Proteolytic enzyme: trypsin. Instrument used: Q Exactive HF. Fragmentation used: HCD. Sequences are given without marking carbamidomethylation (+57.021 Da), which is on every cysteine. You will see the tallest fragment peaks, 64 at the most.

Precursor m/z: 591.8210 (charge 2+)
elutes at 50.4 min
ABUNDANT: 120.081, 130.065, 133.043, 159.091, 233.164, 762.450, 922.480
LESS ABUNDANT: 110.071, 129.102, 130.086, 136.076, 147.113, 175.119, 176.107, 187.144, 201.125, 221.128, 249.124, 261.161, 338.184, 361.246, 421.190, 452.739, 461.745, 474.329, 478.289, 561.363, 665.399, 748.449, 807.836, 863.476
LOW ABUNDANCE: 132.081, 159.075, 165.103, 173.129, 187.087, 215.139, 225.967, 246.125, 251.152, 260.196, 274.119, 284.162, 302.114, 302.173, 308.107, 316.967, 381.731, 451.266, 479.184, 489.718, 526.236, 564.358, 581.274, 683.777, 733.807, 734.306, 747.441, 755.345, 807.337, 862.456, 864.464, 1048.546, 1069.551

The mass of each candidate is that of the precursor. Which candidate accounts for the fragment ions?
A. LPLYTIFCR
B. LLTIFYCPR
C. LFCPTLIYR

C

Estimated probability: 0.99
Ion assignments: immonium F = 120.081 | immonium C(cam) = 133.043 | immonium Y = 136.076 | y1 = 175.119 | internal TL-CO = 187.144 | internal TL = 215.139 | a2 = 233.164 | b2 = 261.161 | internal FC = 308.107 | y2 = 338.184 | y6(2+) = 381.731 | b3 = 421.190 | y3 = 451.266 | y7-H2O(2+) = 452.739 | y7(2+) = 461.745 | y4 = 564.358 | y5 = 665.399 | y6 = 762.450 | y7 = 922.480 | y8 = 1069.551